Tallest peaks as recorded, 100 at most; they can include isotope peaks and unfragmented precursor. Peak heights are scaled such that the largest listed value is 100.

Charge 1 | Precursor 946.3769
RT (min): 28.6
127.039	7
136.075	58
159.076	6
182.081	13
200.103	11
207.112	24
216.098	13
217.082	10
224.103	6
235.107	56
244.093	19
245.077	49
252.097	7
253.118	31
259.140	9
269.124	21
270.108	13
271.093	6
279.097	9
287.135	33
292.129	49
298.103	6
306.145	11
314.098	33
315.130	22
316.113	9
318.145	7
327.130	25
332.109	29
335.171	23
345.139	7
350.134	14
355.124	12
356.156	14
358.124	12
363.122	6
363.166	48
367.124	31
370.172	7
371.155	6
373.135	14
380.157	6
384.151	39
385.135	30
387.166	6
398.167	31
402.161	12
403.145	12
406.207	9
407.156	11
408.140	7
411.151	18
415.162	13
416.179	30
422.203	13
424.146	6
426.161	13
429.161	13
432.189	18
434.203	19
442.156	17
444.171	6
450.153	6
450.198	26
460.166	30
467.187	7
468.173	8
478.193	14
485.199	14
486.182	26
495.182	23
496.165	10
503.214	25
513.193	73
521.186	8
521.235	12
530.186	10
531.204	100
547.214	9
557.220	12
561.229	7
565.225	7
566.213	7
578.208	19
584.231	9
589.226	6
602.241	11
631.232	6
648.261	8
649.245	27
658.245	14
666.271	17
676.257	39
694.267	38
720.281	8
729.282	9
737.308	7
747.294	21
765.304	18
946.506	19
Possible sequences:
#1 DESAGAYAY, 0.99
PTMs: none
Calculated mass: 945.3716 Da
Mass error: -2.1 ppm
Matched intensity: 47%
Backbone bonds with an ion: 7 of 8
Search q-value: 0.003
From protein: Inositol hexakisphosphate kinase 2 (IP6K2, Q9UHH9)
Location: 361-369
Organism: Homo sapiens
Assigned peaks:
imm Y: 136.075
y(1): 182.081
AGA internal: 200.103
SAG internal: 216.098
a(2): 217.082
y(2)-H2O: 235.107
b(2): 245.077
y(2): 253.118
SAGA internal: 287.135
GAY internal: 292.129
AYA internal: 306.145
b(3): 332.109
ESAG internal: 345.139
AGAY internal: 363.166
b(4)-H2O: 385.135
b(4): 403.145
y(3): 416.179
b(5)-H2O: 442.156
b(5): 460.166
b(6)-H2O: 513.193
b(6): 531.204
a(7): 666.271
b(7)-H2O: 676.257
b(7): 694.267
a(8): 737.308
b(8)-H2O: 747.294
b(8): 765.304

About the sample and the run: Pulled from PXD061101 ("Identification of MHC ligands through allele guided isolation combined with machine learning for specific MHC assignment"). The sample was prepared from Homo sapiens. Conditions of this sample: strain: LP-1; material: cell line MHC class I immunopeptides; extract: sequential acetonitrile elution (mix). The workflow contained no protease digestion step. The peptide ions were fragmented by HCD; the mass spectrometer was Q Exactive.